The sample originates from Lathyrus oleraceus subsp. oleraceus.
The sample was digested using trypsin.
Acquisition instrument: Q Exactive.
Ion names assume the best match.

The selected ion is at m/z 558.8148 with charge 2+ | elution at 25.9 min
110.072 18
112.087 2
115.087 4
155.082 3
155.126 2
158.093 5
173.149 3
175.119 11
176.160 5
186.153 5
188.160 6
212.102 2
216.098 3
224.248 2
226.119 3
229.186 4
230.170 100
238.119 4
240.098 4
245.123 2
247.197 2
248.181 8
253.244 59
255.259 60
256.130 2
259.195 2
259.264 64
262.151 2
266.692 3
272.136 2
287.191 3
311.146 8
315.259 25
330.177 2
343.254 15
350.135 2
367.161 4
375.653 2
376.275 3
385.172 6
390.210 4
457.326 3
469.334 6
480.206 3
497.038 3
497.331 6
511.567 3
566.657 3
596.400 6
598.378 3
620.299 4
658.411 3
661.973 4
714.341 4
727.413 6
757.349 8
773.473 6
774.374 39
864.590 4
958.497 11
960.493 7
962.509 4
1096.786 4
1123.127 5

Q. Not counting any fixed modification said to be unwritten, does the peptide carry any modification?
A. Yes, it has a TMT 6/10/11-plex tag on the N-terminus.

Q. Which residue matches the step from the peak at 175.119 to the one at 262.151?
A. The gap is 87.032, which matches serine (S), residue mass 87.032.

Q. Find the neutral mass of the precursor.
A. 1115.615 Da, calculated as (m/z − 1.00728) × 2.

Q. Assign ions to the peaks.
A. y1 +R 175.119 | y2 +S 262.151 | y3 +Q 390.210 | y5 +TE 620.299 | y7 +PG 774.374 | b1 +[TMT6plex]-I 343.254 | b3 +PG 497.331 | b4 +T 598.378 | b5 +E 727.413 | y1-17 158.093 | y2-17 245.123 | y7-17 757.349 | a1 315.259 | a3 469.334 | PGT-18 internal 238.119 | PGT internal 256.130 | PGTE internal 385.172 | imm. R-17 112.087 | whole tag 230.170

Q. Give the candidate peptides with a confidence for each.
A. [TMT6plex]-IPGTEQSR (0.99)

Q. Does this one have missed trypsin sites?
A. None present.